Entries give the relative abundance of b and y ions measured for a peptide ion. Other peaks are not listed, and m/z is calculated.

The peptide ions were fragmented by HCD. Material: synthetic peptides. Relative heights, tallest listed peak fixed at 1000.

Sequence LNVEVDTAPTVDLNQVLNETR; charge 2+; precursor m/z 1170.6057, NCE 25
mz:175.119 int:10 "y1"
mz:228.134 int:50 "b2"
mz:276.167 int:20 "y2"
mz:327.203 int:40 "b3"
mz:405.209 int:20 "y3"
mz:456.245 int:100 "b4"
mz:519.252 int:50 "y4"
mz:555.314 int:60 "b5"
mz:632.336 int:80 "y5"
mz:670.341 int:40 "b6"
mz:731.405 int:40 "y6"
mz:749.897 int:30 "y13++"
mz:771.388 int:70 "b7"
mz:842.425 int:230 "b8"
mz:859.463 int:30 "y7"
mz:942.987 int:20 "y17++"
mz:973.506 int:50 "y8"
mz:1057.042 int:20 "y19++"
mz:1086.590 int:40 "y9"
mz:1139.594 int:20 "b11"
mz:1201.617 int:160 "y10"
mz:1300.686 int:30 "y11"
mz:1401.733 int:20 "y12"
mz:1481.748 int:30 "b14"
mz:1498.786 int:1000 "y13"
mz:1569.823 int:140 "y14"
mz:1670.871 int:60 "y15"
mz:1708.875 int:20 "b16"
mz:1785.898 int:120 "y16"
mz:1884.966 int:20 "y17"

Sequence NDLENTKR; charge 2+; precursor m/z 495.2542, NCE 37
mz:175.119 int:380 "y1"
mz:230.077 int:590 "b2"
mz:259.656 int:20 "y4++"
mz:303.214 int:90 "y2"
mz:324.177 int:50 "y5++"
mz:343.161 int:190 "b3"
mz:380.719 int:150 "y6++"
mz:404.262 int:120 "y3"
mz:438.233 int:100 "y7++"
mz:518.305 int:660 "y4"
mz:647.347 int:1000 "y5"
mz:760.431 int:680 "y6"
mz:875.458 int:190 "y7"

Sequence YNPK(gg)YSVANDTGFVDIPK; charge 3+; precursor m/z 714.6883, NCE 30
mz:147.113 int:120 "y1"
mz:244.166 int:1000 "y2"
mz:278.114 int:690 "b2"
mz:357.250 int:180 "y3"
mz:359.710 int:20 "y6++"
mz:434.203 int:30 "b6++"
mz:438.745 int:20 "y8++"
mz:472.277 int:190 "y4"
mz:571.345 int:170 "y5"
mz:718.413 int:140 "y6"
mz:775.435 int:520 "y7"
mz:780.367 int:40 "b5"
mz:867.400 int:40 "b6"
mz:876.483 int:300 "y8"
mz:884.449 int:40 "y15++"
mz:932.976 int:590 "y16++"
mz:966.468 int:50 "b7"
mz:991.509 int:230 "y9"
mz:1037.505 int:40 "b8"
mz:1105.552 int:190 "y10"
mz:1176.589 int:140 "y11"
mz:1275.658 int:30 "y12"
mz:1362.690 int:40 "y13"
mz:1525.753 int:50 "y14"

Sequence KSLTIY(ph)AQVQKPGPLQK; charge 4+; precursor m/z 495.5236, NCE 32
mz:147.113 int:250 "y1"
mz:275.171 int:70 "y2"
mz:329.218 int:60 "b3"
mz:384.242 int:50 "y7++"
mz:393.694 int:130 "b6++"
mz:430.266 int:320 "b4"
mz:448.272 int:60 "y8++"
mz:485.308 int:80 "y4"
mz:542.330 int:80 "y5"
mz:543.350 int:480 "b5"
mz:561.835 int:110 "y10++"
mz:597.354 int:220 "y11++"
mz:606.805 int:120 "b10++"
mz:639.382 int:1000 "y6"
mz:718.869 int:300 "y12++"
mz:719.379 int:180 "b12++"
mz:767.477 int:260 "y7"
mz:786.380 int:180 "b6"
mz:857.417 int:70 "b7"
mz:895.536 int:130 "y8"
mz:985.475 int:70 "b8"
mz:994.604 int:80 "y9"

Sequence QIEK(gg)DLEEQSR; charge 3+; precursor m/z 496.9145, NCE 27
mz:175.119 int:130 "y1"
mz:242.150 int:70 "b2"
mz:260.130 int:20 "y4++"
mz:262.151 int:180 "y2"
mz:324.651 int:20 "y5++"
mz:371.193 int:10 "b3"
mz:381.193 int:30 "y6++"
mz:390.210 int:410 "y3"
mz:519.252 int:1000 "y4"
mz:559.775 int:80 "y8++"
mz:614.296 int:20 "b9++"
mz:624.297 int:120 "y9++"
mz:648.295 int:750 "y5"
mz:680.839 int:40 "y10++"
mz:761.379 int:120 "y6"
mz:876.406 int:110 "y7"

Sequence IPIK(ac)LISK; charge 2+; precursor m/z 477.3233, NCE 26
mz:147.113 int:20 "y1"
mz:211.144 int:40 "b2"
mz:234.145 int:20 "y2"
mz:372.255 int:20 "y6++"
mz:420.781 int:1000 "y7++"
mz:460.313 int:10 "y4"
mz:494.334 int:20 "b4"
mz:607.418 int:30 "b5"
mz:630.419 int:60 "y5"
mz:743.503 int:100 "y6"
mz:840.555 int:170 "y7"

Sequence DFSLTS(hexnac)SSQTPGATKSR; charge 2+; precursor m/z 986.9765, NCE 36
mz:175.119 int:40 "y1"
mz:262.151 int:60 "y2"
mz:263.103 int:200 "b2"
mz:350.135 int:360 "b3"
mz:390.246 int:50 "y3"
mz:491.294 int:80 "y4"
mz:564.266 int:80 "b5"
mz:716.405 int:1000 "y7"
mz:817.453 int:280 "y8"
mz:945.511 int:150 "y9"
mz:1032.543 int:360 "y10"
mz:1119.575 int:340 "y11"

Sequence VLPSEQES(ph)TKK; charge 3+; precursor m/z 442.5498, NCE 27
mz:147.113 int:180 "y1"
mz:213.160 int:460 "b2"
mz:275.208 int:50 "y2"
mz:376.255 int:50 "y3"
mz:543.254 int:40 "y4"
mz:557.245 int:1000 "y9++"
mz:613.787 int:50 "y10++"
mz:929.398 int:80 "y7"
mz:1016.430 int:130 "y8"

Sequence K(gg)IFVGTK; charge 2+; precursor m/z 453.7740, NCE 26
mz:147.113 int:210 "y1"
mz:248.160 int:80 "y2"
mz:305.182 int:380 "y3"
mz:356.229 int:140 "b2"
mz:404.250 int:250 "y4"
mz:503.298 int:100 "b3"
mz:551.319 int:1000 "y5"
mz:602.366 int:120 "b4"
mz:659.388 int:60 "b5"
mz:664.403 int:240 "y6"
mz:760.435 int:50 "b6"

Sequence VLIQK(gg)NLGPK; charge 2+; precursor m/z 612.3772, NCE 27
mz:147.113 int:70 "y1"
mz:213.160 int:470 "b2"
mz:244.166 int:80 "y2"
mz:301.187 int:150 "y3"
mz:326.244 int:70 "b3"
mz:414.271 int:50 "y4"
mz:449.759 int:110 "y7++"
mz:454.302 int:30 "b4"
mz:506.301 int:1000 "y8++"
mz:528.314 int:160 "y5"
mz:562.843 int:260 "y9++"
mz:696.440 int:30 "b5"
mz:770.452 int:370 "y6"
mz:898.510 int:550 "y7"
mz:923.567 int:60 "b7"
mz:980.589 int:30 "b8"
mz:1011.595 int:650 "y8"
mz:1124.679 int:30 "y9"

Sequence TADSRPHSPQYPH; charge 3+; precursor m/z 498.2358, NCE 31
mz:156.077 int:670 "y1"
mz:173.092 int:340 "b2"
mz:253.130 int:730 "y2"
mz:288.119 int:40 "b3"
mz:321.156 int:310 "y5++"
mz:364.672 int:70 "y6++"
mz:383.186 int:210 "b7++"
mz:416.193 int:140 "y3"
mz:426.702 int:190 "b8++"
mz:531.252 int:70 "b5"
mz:539.257 int:230 "b10++"
mz:544.251 int:40 "y4"
mz:603.294 int:280 "y10++"
mz:620.789 int:130 "b11++"
mz:641.304 int:310 "y5"
mz:660.808 int:1000 "y11++"
mz:669.315 int:40 "b12++"
mz:696.326 int:460 "y12++"
mz:728.336 int:60 "y6"
mz:765.364 int:80 "b7"
mz:852.396 int:70 "b8"
mz:962.448 int:30 "y8"